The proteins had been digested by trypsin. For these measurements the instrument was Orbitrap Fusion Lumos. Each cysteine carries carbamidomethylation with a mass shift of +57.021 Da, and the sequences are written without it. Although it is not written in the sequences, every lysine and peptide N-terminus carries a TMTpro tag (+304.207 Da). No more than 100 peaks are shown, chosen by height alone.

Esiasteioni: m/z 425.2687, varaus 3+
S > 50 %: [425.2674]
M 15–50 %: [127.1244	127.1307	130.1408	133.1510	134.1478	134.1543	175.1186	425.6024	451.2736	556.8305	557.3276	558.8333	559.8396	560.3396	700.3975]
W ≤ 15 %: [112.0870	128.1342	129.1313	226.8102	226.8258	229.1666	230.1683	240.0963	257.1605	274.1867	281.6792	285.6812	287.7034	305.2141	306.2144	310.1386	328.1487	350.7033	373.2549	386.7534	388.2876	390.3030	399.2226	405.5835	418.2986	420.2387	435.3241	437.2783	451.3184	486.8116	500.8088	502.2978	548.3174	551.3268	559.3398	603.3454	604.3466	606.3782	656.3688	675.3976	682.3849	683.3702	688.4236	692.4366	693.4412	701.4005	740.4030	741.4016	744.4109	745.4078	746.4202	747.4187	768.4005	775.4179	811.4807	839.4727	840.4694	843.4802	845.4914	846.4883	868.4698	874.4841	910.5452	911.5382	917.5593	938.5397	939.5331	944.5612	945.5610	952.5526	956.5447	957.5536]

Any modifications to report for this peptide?
No, none.

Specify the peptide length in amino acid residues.
8 residues in total.

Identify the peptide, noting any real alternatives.
* LRPTEVVR [0.99]

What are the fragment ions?
imm. R-17 (112.0870); tag reporter (127.1244); tag reporter (127.1307); tag reporter (128.1342); tag reporter (129.1313); tag reporter (130.1408); tag reporter (133.1510); tag reporter (134.1478); tag reporter (134.1543); y1 (175.1186); y2-17 (257.1605); y2 (274.1867); b2^2 (287.7034); intact tag (305.2141); intact tag+i (306.2144); int(PTE-18) (310.1386); int(PTE) (328.1487); y6^2 (350.7033); y3 (373.2549); b4^2 (386.7534); a1 (390.3030); b1 (418.2986); y7-17^2 (420.2387); precursor^3 (425.2674); precursor^3+i (425.6024); b5^2 (451.2736); b6^2 (500.8088); y4 (502.2978); y5 (603.3454); y5+i (604.3466); y6-18 (682.3849); y6-17 (683.3702); y6 (700.3975); y6+i (701.4005); y7-17 (839.4727); y7-17+i (840.4694)

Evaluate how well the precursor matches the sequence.
Calc. m/z 425.2686, error +0.3 ppm.

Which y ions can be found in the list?
y1, y2, y3, y4, y5 and y6.

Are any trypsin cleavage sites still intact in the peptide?
Missed sites: 0.

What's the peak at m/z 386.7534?
m/z 386.7534: b4^2, the first 4 residues (LRPT), charge 2+.